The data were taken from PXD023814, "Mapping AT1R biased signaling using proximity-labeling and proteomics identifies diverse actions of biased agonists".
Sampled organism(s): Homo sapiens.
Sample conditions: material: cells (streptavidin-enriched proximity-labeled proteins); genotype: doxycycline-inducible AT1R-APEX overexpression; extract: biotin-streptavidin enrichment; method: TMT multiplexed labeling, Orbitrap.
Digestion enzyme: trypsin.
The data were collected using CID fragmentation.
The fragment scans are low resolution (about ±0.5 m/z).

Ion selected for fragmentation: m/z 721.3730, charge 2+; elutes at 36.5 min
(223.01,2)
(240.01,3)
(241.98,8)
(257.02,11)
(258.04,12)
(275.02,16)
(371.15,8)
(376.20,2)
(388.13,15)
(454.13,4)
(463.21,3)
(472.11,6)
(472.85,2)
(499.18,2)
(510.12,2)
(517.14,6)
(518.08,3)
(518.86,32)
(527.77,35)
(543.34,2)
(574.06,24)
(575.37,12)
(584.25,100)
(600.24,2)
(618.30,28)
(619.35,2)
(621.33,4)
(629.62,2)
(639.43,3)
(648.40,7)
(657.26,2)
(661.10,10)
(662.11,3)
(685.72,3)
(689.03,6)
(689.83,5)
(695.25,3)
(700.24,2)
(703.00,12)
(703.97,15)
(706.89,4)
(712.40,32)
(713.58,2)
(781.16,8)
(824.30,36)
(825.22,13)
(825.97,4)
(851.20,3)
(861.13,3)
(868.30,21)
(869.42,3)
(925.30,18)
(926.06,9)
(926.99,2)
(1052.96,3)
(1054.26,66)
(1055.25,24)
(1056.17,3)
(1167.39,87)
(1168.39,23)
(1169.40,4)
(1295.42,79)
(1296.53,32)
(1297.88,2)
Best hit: [TMT6plex]-SGSISYTELQQ [near certain, 99%]
PTMs: a TMT 6/10/11-plex tag on the N-terminus | Formula: C59[13C]4H101N14[15N]O23 | Matched intensity: 65% | Cleavages seen: 7 of 10 | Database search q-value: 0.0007 | Protein: Peflin (PEF1, Q9UBV8) | Residues: 198-208 | Protein's organism: Homo sapiens | Measured neutral mass: 1440.731 Da | Specificity: one end was not made by the enzyme
Explained peaks: [(275.02, "y2"), (388.13, "y3"), (517.14, "y4"), (618.30, "y5"), (781.16, "y6"), (868.30, "y7"), (574.06, "b4"), (661.10, "b5"), (824.30, "b6"), (925.30, "b7"), (1054.26, "b8"), (1167.39, "b9"), (1295.42, "b10"), (257.02, "y2-H2O"), (258.04, "y2-NH3"), (371.15, "y3-NH3"), (499.18, "y4-H2O"), (600.24, "y5-H2O"), (851.20, "y7-NH3"), (712.40, "parent-H2O++"), (619.35, "y5 iso1"), (662.11, "b5 iso1"), (825.22, "b6 iso1"), (869.42, "y7 iso1"), (1055.25, "b8 iso1"), (1168.39, "b9 iso1"), (1296.53, "b10 iso1")]